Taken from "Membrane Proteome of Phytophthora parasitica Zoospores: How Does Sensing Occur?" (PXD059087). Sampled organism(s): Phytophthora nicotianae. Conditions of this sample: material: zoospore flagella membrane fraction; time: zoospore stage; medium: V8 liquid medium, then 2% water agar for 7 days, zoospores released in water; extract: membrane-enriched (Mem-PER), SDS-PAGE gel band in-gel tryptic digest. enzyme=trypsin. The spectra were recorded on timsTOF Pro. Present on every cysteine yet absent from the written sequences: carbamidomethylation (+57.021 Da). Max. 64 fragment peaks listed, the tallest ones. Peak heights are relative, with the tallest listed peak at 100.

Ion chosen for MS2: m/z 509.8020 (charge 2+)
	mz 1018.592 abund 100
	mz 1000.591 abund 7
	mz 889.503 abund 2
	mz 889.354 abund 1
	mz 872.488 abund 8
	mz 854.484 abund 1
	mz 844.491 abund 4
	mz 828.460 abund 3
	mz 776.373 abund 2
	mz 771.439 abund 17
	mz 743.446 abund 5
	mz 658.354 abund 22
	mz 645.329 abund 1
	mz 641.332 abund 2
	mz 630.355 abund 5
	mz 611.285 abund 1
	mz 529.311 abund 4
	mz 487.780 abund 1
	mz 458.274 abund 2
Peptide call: RSTIAELTK
Probability: 0.99
Modified residues: none | Formula: C43H79N13O15 | Protein: ATP synthase subunit alpha (atp1, A0A222AK68)
Fragment ions: 458.274 = b4 | 529.311 = b5 | 658.354 = b6 | 771.439 = b7 | 872.488 = b8 | 641.332 = b6-17 | 854.484 = b8-18 | 630.355 = a6 | 743.446 = a7 | 844.491 = a8 | 1018.592 = precursor